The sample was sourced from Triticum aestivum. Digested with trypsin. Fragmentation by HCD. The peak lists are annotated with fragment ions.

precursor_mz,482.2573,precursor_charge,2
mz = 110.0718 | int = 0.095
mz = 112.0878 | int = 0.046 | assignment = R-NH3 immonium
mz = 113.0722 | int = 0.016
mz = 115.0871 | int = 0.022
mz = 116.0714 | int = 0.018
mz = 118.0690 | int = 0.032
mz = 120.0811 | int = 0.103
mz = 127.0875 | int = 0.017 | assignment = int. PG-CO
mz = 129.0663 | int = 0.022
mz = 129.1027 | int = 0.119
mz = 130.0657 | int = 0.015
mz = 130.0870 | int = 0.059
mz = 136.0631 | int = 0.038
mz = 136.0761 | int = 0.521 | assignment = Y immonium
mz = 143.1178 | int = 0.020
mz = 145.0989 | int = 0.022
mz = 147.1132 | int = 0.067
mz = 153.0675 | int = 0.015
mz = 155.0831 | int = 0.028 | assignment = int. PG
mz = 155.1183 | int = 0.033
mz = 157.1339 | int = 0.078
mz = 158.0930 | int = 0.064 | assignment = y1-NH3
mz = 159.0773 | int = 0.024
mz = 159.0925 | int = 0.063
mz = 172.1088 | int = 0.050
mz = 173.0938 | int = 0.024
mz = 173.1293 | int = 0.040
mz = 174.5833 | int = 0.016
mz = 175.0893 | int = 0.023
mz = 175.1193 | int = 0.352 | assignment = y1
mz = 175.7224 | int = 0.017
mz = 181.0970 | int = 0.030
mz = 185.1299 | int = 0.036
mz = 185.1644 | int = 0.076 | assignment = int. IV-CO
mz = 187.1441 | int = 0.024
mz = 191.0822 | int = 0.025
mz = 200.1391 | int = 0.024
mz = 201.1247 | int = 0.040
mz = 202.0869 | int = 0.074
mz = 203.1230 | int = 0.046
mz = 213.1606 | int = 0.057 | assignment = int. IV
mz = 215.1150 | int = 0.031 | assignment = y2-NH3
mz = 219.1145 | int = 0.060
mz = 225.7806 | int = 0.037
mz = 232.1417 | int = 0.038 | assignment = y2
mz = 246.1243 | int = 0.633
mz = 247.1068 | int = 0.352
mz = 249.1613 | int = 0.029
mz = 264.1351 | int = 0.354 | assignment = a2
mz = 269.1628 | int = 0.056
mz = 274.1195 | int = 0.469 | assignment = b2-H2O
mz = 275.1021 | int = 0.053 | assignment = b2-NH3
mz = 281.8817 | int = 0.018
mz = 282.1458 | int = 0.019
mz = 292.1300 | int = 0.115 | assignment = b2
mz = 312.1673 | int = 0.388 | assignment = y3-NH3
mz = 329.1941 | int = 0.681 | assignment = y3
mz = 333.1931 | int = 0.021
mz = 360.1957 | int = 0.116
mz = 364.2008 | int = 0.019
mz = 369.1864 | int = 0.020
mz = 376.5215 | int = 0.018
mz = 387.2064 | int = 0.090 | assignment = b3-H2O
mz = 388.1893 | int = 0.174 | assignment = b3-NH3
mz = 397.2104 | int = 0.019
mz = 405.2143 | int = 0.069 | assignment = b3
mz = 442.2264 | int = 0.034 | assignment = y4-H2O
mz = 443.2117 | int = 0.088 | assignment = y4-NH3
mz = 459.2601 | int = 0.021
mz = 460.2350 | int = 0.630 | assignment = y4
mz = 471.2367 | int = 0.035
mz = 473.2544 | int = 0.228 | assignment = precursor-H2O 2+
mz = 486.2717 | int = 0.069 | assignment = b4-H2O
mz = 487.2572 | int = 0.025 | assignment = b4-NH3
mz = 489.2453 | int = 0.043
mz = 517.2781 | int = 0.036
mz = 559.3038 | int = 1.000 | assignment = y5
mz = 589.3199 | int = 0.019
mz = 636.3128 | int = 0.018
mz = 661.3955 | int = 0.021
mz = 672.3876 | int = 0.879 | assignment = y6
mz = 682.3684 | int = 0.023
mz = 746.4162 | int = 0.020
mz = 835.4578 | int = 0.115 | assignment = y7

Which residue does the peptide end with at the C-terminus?
Residue: arginine (R).

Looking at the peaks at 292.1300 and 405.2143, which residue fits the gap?
The spacing of 113.0843 matches leucine or isoleucine (L/I), whose residue mass is 113.0841.

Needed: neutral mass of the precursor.
The value is 962.500 Da, the product of (m/z − 1.00728) and 2.

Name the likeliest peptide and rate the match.
QYIVMPGR [high]

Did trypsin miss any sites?
Missed sites: 0.

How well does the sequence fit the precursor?
Computed m/z 482.2577, giving -0.8 ppm error.